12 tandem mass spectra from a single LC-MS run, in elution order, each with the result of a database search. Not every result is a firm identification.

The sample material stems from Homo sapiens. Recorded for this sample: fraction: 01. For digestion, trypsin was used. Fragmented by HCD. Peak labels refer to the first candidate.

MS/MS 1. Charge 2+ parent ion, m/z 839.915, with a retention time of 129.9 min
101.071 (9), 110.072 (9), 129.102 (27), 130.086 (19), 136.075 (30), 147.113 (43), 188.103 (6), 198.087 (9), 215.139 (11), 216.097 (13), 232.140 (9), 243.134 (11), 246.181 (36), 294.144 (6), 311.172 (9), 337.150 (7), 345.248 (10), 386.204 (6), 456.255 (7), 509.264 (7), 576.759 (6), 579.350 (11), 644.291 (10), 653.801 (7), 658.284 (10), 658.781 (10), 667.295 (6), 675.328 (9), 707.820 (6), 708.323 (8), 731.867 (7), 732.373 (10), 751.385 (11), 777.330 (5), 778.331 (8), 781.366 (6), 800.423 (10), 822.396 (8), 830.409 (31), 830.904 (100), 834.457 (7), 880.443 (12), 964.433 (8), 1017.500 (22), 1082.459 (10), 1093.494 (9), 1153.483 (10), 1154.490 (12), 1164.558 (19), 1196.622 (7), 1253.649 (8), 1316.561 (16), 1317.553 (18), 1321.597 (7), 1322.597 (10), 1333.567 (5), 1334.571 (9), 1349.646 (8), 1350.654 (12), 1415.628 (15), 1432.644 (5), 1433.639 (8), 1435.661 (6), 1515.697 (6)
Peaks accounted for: 147.11 [y1], 246.18 [y2], 345.25 [y3], 579.35 [y5], 880.44 [y8], 1017.50 [y9], 1164.56 [y10], 1349.65 [y12], 675.33 [y12^2], 731.87 [y13^2], 216.10 [b2], 386.20 [b4], 1333.57 [b12], 667.30 [b12^2], 1432.64 [b13], 129.10 [y1-H2O], 130.09 [y1-NH3], 198.09 [b2-H2O], 311.17 [b3-H2O], 781.37 [b7-NH3], 1082.46 [b10-NH3], 1153.48 [b11-NH3], 576.76 [b11-H2O^2], 1316.56 [b12-NH3], 658.28 [b12-H2O^2], 658.78 [b12-NH3^2], 1415.63 [b13-NH3], 707.82 [b13-H2O^2], 708.32 [b13-NH3^2], 101.07 [a1], 188.10 [a2], 830.41 [prec-H2O^2], 830.90 [prec-NH3^2], 110.07 [imm(H)], 136.08 [imm(Y)], 732.37 [y13^2 M+1], 1154.49 [b11-NH3 M+1], 1334.57 [b12 M+1], 1350.65 [y12 M+1], 1433.64 [b13 M+1]
Best candidate: QSIGQFHEGDAYVVK via the M+1 peak
Confidence in the match: probable, 90%
Mods: none
Matched intensity: 75%
Protein match: Supervillin (SVIL, O95425)
Measured neutral mass: 1677.815 Da (M+1 peak)

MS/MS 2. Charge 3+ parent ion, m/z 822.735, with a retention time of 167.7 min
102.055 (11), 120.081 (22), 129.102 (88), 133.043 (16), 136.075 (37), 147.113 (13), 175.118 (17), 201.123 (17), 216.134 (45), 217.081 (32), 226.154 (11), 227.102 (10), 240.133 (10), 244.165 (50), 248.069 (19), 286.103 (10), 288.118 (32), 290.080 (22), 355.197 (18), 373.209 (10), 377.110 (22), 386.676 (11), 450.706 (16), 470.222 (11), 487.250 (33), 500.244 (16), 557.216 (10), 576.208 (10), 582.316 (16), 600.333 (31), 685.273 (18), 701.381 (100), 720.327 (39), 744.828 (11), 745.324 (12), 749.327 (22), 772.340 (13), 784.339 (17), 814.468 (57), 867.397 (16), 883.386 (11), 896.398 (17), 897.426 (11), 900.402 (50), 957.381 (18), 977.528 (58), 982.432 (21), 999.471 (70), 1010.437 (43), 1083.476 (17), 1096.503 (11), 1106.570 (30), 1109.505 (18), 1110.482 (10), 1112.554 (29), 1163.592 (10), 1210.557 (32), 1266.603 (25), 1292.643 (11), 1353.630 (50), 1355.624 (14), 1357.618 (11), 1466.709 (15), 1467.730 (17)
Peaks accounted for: 147.11 [y1], 244.17 [y2], 373.21 [y3], 487.25 [y4], 600.33 [y5], 701.38 [y6], 814.47 [y7], 977.53 [y8], 1106.57 [y9], 1266.60 [y10], 1353.63 [y11], 1466.71 [y12], 216.13 [b2], 772.34 [b7], 386.68 [b7^2], 900.40 [b8], 450.71 [b8^2], 999.47 [b9], 500.24 [b9^2], 1112.55 [b10], 744.83 [b13^2], 129.10 [y1-H2O], 226.15 [y2-H2O], 355.20 [y3-H2O], 470.22 [y4-NH3], 582.32 [y5-H2O], 883.39 [b8-NH3], 201.12 [internal LS], 217.08 [internal ES], 227.10 [internal PE], 248.07 [internal SC[Carbamidomethyl]], 290.08 [internal C[Carbamidomethyl]E], 377.11 [internal SC[Carbamidomethyl]E], 557.22 [internal PESNE], 685.27 [internal PESNEQ], 102.06 [imm(E)], 133.04 [imm(C(cam))], 136.08 [imm(Y)], 745.32 [b13^2 M+1]
Best candidate: SKPESNEQVLSC[Carbamidomethyl]EYITLNEPK via the M+1 peak
Confidence in the match: probable, 90%
Mods: carbamidomethylation on C12
Matched intensity: 71%
Protein match: Pseudouridylate synthase TRUB1 (TRUB1, Q8WWH5)
Measured neutral mass: 2465.183 Da (M+1 peak)

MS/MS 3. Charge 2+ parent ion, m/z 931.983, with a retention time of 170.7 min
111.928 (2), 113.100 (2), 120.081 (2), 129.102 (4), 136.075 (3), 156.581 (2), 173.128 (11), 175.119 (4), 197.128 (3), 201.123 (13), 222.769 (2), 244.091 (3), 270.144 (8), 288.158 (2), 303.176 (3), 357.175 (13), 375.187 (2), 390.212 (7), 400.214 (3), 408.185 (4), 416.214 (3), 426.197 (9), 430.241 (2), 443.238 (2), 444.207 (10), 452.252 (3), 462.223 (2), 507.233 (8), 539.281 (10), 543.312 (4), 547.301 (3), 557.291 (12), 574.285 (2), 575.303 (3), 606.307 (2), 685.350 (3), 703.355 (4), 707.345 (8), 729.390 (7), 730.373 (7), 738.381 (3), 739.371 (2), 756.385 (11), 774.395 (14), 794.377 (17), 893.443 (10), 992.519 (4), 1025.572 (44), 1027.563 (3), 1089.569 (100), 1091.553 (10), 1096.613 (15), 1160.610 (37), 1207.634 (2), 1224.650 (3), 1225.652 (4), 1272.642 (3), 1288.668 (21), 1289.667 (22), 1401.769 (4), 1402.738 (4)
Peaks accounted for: 175.12 [y1], 303.18 [y2], 507.23 [y4], 606.31 [y5], 707.35 [y6], 794.38 [y7], 893.44 [y8], 992.52 [y9], 1089.57 [y10], 1160.61 [y11], 1288.67 [y12], 1401.77 [y13], 201.12 [b2], 288.16 [b3], 375.19 [b4], 462.22 [b5], 575.30 [b6], 703.36 [b7], 774.40 [b8], 443.24 [y4-CH4SO], 1025.57 [y10-CH4SO], 1096.61 [y11-CH4SO], 270.14 [b3-H2O], 357.18 [b4-H2O], 444.21 [b5-H2O], 557.29 [b6-H2O], 685.35 [b7-H2O], 756.39 [b8-H2O], 173.13 [a2], 197.13 [internal PV], 416.21 [internal SSLQ], 1289.67 [y12 M+1]
Best candidate: SLSSSLQAPVVSTVGM[Oxidation]QR
Confidence in the match: confident, 99%
Mods: oxidation on M16
Matched intensity: 78%
Protein match: Keratin, type I cytoskeletal 20 (KRT20, P35900)
Measured neutral mass: 1861.951 Da

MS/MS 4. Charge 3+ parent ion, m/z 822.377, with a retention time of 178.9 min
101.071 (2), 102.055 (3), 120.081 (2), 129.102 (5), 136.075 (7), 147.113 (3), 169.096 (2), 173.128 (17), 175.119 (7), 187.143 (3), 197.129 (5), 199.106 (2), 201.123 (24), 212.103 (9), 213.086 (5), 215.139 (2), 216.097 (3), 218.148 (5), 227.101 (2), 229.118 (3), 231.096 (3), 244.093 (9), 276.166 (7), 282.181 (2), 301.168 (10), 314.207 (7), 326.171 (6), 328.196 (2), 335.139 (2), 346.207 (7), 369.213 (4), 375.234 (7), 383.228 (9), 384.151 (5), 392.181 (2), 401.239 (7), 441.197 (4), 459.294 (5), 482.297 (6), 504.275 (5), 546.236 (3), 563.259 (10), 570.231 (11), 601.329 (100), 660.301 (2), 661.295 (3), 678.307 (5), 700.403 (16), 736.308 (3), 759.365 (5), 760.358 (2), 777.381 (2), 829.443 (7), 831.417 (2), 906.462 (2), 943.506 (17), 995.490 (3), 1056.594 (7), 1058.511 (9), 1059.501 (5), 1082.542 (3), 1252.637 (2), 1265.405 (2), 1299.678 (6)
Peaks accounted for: 175.12 [y1], 276.17 [y2], 375.23 [y3], 504.28 [y4], 601.33 [y5], 301.17 [y5^2], 700.40 [y6], 829.44 [y7], 1058.51 [y9], 201.12 [b2], 314.21 [b3], 401.24 [b4], 383.23 [b4-H2O], 482.30 [b5-H2O], 173.13 [a2], 197.13 [internal VP], 199.11 [internal PE-CO], 216.10 [internal NE-CO], 227.10 [internal PE], 229.12 [internal EV], 244.09 [internal NE], 326.17 [internal EVP], 102.06 [imm(E)]
Best candidate: SLLSVSSGMEGDNEDNEVPEVTR via the M+1 peak
Confidence in the match: probable, 90%
Mods: none
Matched intensity: 60%
Protein match: Phosphoinositide 3-kinase adapter protein 1 (PIK3AP1, Q6ZUJ8)
Measured neutral mass: 2464.109 Da (M+1 peak)

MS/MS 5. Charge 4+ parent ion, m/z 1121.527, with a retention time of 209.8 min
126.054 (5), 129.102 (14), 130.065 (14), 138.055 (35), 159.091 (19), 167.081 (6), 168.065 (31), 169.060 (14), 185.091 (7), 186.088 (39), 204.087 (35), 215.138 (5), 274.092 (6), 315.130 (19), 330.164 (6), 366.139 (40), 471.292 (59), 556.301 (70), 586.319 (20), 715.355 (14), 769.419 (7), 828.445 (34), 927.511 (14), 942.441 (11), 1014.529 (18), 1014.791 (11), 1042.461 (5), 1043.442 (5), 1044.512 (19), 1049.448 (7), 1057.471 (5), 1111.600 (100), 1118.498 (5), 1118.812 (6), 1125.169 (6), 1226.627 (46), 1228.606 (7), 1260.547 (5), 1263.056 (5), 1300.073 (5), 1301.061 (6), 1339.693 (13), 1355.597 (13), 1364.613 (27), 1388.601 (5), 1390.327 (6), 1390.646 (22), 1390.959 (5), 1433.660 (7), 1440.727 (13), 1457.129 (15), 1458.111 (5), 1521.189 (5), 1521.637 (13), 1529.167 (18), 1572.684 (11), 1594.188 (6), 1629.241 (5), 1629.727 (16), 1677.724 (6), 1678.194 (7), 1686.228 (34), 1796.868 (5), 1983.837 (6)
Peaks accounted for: 471.29 [y4], 586.32 [y5], 715.36 [y6], 828.45 [y7], 927.51 [y8], 1014.53 [y9], 1111.60 [y10], 556.30 [y10^2], 1226.63 [y11], 1339.69 [y12], 186.09 [b2], 315.13 [b3], 1260.55 [b11], 1263.06 [b23^2], 1457.13 [b26^2], 1014.79 [b27^3], 1686.23 [b30^2], 129.10 [y1-H2O], 169.06 [b2-NH3], 1355.60 [b25-NH3^2], 1677.72 [b30-NH3^2], 167.08 [internal PS-H2O], 185.09 [internal PS], 215.14 [internal TL], 330.16 [internal TLD], 159.09 [imm(W)]
Best candidate: GQEPNDTNQYLKPPSRPSPDSSESDWETLDPSVLEDPNLK via the M+1 peak
Confidence in the match: probable, 85%
Mods: none
Matched intensity: 58%
Protein match: Late secretory pathway protein AVL9 homolog (AVL9, Q8NBF6)
Measured neutral mass: 4482.079 Da (M+1 peak)

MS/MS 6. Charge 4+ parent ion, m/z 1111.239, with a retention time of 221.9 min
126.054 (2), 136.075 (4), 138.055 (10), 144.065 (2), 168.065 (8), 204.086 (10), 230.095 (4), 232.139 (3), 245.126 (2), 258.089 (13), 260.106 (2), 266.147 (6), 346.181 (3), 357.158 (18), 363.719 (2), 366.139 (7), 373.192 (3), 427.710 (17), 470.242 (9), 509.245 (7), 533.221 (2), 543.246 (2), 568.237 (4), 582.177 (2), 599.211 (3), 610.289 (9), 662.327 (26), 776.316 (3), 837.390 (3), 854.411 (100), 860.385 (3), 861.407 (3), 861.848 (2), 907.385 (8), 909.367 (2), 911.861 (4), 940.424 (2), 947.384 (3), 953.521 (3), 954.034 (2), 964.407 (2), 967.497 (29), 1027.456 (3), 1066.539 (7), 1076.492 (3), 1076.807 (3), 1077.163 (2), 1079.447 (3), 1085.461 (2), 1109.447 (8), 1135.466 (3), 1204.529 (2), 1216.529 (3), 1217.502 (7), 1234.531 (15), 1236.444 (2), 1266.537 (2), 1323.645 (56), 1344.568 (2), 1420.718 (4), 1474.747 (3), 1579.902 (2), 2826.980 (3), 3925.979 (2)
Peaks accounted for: 232.14 [y2], 346.18 [y3], 509.25 [y4], 610.29 [y5], 854.41 [y7], 427.71 [y7^2], 967.50 [y8], 1323.65 [y11], 662.33 [y11^2], 260.11 [b2], 373.19 [b3], 533.22 [b4], 907.39 [b7], 964.41 [b8], 1135.47 [b10], 1234.53 [b11], 837.39 [y7-NH3], 947.38 [b8-NH3], 1216.53 [b11-H2O], 1217.50 [b11-NH3], 230.10 [internal PC[Carbamidomethyl]-CO], 245.13 [internal PF], 258.09 [internal PC[Carbamidomethyl]], 357.16 [internal PC[Carbamidomethyl]V], 470.24 [internal PC[Carbamidomethyl]VL], 136.08 [imm(Y)]
Best candidate: QMLC[Carbamidomethyl]TC[Carbamidomethyl]LGNGVSC[Carbamidomethyl]QETAVTQTYGGNSN[Deamidated]GEPC[Carbamidomethyl]VLPFTYNGR
Confidence in the match: likely, 65%
Other contenders: QMLC[Carbamidomethyl]TC[Carbamidomethyl]LGNGVSC[Carbamidomethyl]QETAVTQTYGGN[Deamidated]SNGEPC[Carbamidomethyl]VLPFTYNGR [unlikely, 15%]; QMLC[Carbamidomethyl]TC[Carbamidomethyl]LGNGVSC[Carbamidomethyl]QETAVTQ[Deamidated]TYGGNSNGEPC[Carbamidomethyl]VLPFTYNGR [unlikely, 5%]
Too few site-determining ions to place the modification firmly.
Protein match: Fibronectin (FN1, P02751)
Measured neutral mass: 4440.927 Da

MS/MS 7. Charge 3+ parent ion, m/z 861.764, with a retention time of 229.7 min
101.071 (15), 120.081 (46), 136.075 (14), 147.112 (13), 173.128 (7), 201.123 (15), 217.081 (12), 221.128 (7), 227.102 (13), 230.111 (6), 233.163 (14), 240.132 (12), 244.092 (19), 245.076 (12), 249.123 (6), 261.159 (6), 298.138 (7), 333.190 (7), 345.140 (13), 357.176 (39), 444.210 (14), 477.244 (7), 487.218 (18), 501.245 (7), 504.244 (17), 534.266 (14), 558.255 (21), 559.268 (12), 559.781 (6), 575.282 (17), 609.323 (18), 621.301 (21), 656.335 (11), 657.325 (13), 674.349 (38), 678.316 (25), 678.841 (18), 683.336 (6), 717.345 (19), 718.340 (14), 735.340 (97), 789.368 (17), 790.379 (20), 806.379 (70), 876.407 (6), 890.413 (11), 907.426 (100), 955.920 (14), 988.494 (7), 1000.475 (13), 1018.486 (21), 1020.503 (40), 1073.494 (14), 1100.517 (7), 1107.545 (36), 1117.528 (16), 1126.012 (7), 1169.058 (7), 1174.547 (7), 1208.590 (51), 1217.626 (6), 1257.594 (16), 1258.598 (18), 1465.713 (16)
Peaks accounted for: 147.11 [y1], 333.19 [y2], 477.24 [y4], 534.27 [y5], 621.30 [y6], 678.32 [y7], 735.34 [y8], 806.38 [y9], 907.43 [y10], 1020.50 [y11], 1107.55 [y12], 1208.59 [y13], 1465.71 [y16], 244.09 [b2], 357.18 [b3], 504.24 [b4], 575.28 [b5], 674.35 [b6], 789.37 [b7], 890.41 [b8], 1018.49 [b9], 487.22 [b4-NH3], 558.26 [b5-NH3], 656.34 [b6-H2O], 657.33 [b6-NH3], 1000.48 [b9-H2O], 1100.52 [b10-NH3], 1257.59 [b12-H2O], 1258.60 [b12-NH3], 101.07 [a1], 173.13 [internal TV-CO], 201.12 [internal TV], 217.08 [internal DT], 230.11 [internal TQ], 233.16 [internal LF-CO], 261.16 [internal LF], 345.14 [internal DTQ], 444.21 [internal VDTQ], 120.08 [imm(F)]
Best candidate: QDLFAVDTQVGTVTSLTAGGSGGSWK via the M+1 peak
Confidence in the match: probable, 90%
Mods: none
Matched intensity: 78%
Protein match: Acylamino-acid-releasing enzyme (APEH, P13798)
Measured neutral mass: 2582.270 Da (M+1 peak)

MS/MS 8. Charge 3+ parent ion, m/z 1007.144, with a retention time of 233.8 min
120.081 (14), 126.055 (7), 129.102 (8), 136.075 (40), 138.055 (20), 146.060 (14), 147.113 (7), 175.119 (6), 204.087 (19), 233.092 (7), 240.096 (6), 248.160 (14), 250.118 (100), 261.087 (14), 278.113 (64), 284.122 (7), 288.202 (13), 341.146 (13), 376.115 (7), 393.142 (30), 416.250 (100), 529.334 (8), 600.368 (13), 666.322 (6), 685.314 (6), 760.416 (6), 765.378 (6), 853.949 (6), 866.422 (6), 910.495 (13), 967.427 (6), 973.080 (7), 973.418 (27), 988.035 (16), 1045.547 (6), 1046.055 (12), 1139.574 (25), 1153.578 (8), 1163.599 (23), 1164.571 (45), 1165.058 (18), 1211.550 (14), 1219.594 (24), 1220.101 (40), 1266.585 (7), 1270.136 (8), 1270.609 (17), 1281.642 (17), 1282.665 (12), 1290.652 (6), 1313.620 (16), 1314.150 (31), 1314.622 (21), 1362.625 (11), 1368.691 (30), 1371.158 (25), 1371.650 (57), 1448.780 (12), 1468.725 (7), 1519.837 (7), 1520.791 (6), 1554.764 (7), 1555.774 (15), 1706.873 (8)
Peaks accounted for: 147.11 [y1], 248.16 [y2], 416.25 [y4], 529.33 [y5], 600.37 [y6], 1448.78 [y13], 1519.84 [y14], 760.42 [y14^2], 988.04 [y18^2], 1045.55 [y19^2], 1139.57 [y21^2], 1219.59 [y22^2], 1270.14 [y23^2], 1313.62 [y24^2], 1371.16 [y25^2], 278.11 [b2], 393.14 [b3], 129.10 [y1-H2O], 1362.63 [y25-NH3^2], 261.09 [b2-NH3], 376.12 [b3-NH3], 250.12 [a2], 136.08 [imm(Y)], 1046.06 [y19^2 M+1], 1220.10 [y22^2 M+1], 1371.65 [y25^2 M+1]
Best candidate: NYDSTC[Carbamidomethyl]GMDGVLWAHDLQQNIALPATK via the M+1 peak
Confidence in the match: probable, 90%
Mods: carbamidomethylation on C6
Matched intensity: 57%
Protein match: Disintegrin and metalloproteinase domain-containing protein 28 (ADAM28, Q9UKQ2)
Measured neutral mass: 3018.410 Da (M+1 peak)

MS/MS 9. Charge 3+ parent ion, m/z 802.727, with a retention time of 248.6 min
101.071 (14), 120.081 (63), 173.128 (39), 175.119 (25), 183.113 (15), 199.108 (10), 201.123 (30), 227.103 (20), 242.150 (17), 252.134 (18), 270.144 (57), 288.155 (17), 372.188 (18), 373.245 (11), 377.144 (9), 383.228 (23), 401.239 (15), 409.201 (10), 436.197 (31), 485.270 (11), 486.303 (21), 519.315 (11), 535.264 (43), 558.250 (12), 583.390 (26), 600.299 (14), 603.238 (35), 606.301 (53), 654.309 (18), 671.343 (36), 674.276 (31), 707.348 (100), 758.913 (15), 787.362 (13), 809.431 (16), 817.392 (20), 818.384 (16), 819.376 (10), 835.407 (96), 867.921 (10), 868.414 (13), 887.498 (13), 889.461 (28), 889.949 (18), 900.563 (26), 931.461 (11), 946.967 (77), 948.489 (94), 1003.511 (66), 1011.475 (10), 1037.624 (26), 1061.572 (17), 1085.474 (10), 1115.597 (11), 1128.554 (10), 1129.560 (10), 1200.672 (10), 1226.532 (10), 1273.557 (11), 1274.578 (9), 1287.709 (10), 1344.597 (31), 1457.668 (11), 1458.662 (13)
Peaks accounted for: 175.12 [y1], 436.20 [y3], 535.26 [y4], 606.30 [y5], 707.35 [y6], 835.41 [y7], 948.49 [y8], 1061.57 [y9], 867.92 [y16^2], 201.12 [b2], 372.19 [b4], 485.27 [b5], 600.30 [b6], 671.34 [b7], 1011.48 [b11], 1273.56 [b13], 1344.60 [b14], 1457.67 [b15], 817.39 [y7-H2O], 818.38 [y7-NH3], 409.20 [y7-H2O^2], 931.46 [y8-NH3], 1115.60 [y10-NH3], 183.11 [b2-H2O], 654.31 [b7-NH3], 173.13 [a2], 199.11 [internal PE-CO], 227.10 [internal PE], 242.15 [internal LQ], 377.14 [internal GGFD], 603.24 [internal PEGGFD], 101.07 [imm(Q)], 120.08 [imm(F)], 1458.66 [b15 M+1]
Best candidate: ISGNLDAPEGGFDAILQTAVC[Carbamidomethyl]TR via the M+1 peak
Confidence in the match: probable, 90%
Mods: carbamidomethylation on C21
Matched intensity: 60%
Protein match: Integrin beta-4 (ITGB4, P16144)
Measured neutral mass: 2405.159 Da (M+1 peak)

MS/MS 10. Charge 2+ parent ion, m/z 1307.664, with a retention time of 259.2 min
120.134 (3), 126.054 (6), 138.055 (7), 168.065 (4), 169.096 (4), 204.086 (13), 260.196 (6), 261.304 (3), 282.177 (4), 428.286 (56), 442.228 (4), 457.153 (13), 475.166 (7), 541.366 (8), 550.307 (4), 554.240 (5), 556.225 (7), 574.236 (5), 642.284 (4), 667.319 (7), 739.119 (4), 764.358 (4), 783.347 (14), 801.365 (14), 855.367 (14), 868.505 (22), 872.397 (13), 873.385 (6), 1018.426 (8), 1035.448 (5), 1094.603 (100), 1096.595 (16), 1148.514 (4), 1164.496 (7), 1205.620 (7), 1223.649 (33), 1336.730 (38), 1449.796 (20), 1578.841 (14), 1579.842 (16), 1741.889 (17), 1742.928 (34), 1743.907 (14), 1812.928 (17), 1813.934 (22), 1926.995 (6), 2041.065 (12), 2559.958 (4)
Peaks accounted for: 260.20 [y2], 428.29 [y4], 541.37 [y5], 868.51 [y8], 1094.60 [y10], 1223.65 [y11], 1336.73 [y12], 1449.80 [y13], 1578.84 [y14], 1812.93 [y16], 475.17 [b4], 574.24 [b5], 801.37 [b7], 872.40 [b8], 1035.45 [b9], 1164.50 [b10], 1205.62 [y11-H2O], 457.15 [b4-H2O], 556.23 [b5-H2O], 783.35 [b7-H2O], 855.37 [b8-NH3], 1018.43 [b9-NH3], 169.10 [internal PA], 282.18 [internal IPA], 442.23 [internal DVNL], 554.24 [internal PEPTE], 1579.84 [y14 M+1], 1813.93 [y16 M+1]
Best candidate: ETEDVNLAYEILEPEPTEIPALK via the M+1 peak
Confidence in the match: probable, 90%
Mods: none
Matched intensity: 74%
Protein match: General transcription factor IIE subunit 1 (GTF2E1, P29083)
Measured neutral mass: 2613.313 Da (M+1 peak)

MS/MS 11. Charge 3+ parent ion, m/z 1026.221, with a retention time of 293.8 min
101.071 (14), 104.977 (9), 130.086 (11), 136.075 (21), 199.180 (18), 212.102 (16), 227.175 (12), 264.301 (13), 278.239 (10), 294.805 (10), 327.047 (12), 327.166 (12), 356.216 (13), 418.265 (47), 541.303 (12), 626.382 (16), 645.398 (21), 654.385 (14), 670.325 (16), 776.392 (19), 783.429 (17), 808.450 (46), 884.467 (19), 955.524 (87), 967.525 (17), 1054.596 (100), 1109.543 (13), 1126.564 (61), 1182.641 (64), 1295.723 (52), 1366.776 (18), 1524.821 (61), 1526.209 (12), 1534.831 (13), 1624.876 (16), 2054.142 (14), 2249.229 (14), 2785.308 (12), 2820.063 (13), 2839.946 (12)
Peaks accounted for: 418.27 [y4], 645.40 [y6], 808.45 [y7], 955.52 [y8], 1054.60 [y9], 1182.64 [y10], 1295.72 [y11], 1366.78 [y12], 1524.82 [y14], 227.18 [b2], 356.22 [b3], 541.30 [b5], 654.39 [b6], 783.43 [b7], 884.47 [b8], 1126.56 [b10], 130.09 [y1-NH3], 1109.54 [b10-NH3], 199.18 [a2], 626.38 [a6], 212.10 [internal NP], 327.17 [internal PTQ], 101.07 [imm(Q)], 136.08 [imm(Y)]
Best candidate: LLEQGLETQNPTQVGTALQVFYNLGTLK via the M+1 peak
Confidence in the match: probable, 90%
Mods: none
Matched intensity: 78%
Protein match: Conserved oligomeric Golgi complex subunit 5 (COG5, Q9UP83)
Measured neutral mass: 3075.641 Da (M+1 peak)

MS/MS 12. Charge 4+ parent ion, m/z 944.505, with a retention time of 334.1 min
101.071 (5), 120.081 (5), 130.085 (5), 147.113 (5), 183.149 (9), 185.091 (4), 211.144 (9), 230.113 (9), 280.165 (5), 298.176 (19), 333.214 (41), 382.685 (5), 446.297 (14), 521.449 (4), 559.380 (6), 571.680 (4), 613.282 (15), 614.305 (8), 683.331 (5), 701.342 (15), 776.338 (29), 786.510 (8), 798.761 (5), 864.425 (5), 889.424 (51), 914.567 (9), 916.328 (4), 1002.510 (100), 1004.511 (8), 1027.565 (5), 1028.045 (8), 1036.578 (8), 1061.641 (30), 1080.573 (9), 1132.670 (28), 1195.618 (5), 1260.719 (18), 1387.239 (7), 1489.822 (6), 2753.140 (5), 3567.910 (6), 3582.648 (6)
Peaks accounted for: 147.11 [y1], 333.21 [y3], 446.30 [y4], 559.38 [y5], 786.51 [y7], 914.57 [y8], 1061.64 [y9], 1132.67 [y10], 1260.72 [y11], 1489.82 [y13], 1036.58 [y19^2], 613.28 [b6], 776.34 [b7], 889.42 [b8], 1002.51 [b9], 130.09 [y1-NH3], 1027.57 [y19-H2O^2], 1028.05 [y19-NH3^2], 185.09 [a2], 183.15 [internal LP-CO], 211.14 [internal LP], 230.11 [internal TQ], 280.17 [internal PLS-H2O], 298.18 [internal PLS], 101.07 [imm(Q)], 120.08 [imm(F)]
Best candidate: DPETGLYLLPLSSTQSPLVDSATQQAFQNLLLSVK via the M+1 peak
Confidence in the match: probable, 90%
Mods: none
Matched intensity: 82%
Protein match: Epiplakin (EPPK1, P58107)
Measured neutral mass: 3773.991 Da (M+1 peak)